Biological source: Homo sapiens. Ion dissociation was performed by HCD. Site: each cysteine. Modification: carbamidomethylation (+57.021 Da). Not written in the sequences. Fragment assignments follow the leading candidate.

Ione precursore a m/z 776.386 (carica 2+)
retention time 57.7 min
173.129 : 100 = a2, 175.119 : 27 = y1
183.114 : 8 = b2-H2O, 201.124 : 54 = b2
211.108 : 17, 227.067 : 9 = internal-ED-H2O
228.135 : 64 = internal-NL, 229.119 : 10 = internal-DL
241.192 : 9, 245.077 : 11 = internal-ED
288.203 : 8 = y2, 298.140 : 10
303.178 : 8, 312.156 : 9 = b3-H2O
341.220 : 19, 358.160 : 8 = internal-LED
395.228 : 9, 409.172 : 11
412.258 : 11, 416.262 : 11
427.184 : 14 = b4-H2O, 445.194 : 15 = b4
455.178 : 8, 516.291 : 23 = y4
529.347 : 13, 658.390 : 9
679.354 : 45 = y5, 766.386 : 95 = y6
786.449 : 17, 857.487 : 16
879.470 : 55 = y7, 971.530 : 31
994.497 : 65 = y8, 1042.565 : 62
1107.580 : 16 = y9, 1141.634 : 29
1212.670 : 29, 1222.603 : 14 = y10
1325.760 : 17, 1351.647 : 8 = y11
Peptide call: SLEDLDLSYNNLR
Conf.: high, 99%
PTMs: none
Theoretical neutral mass: 1550.7577 Da
Share of listed intensity explained: 66%
Bonds covered: 10 of 12
Measured neutral mass: 1550.757 Da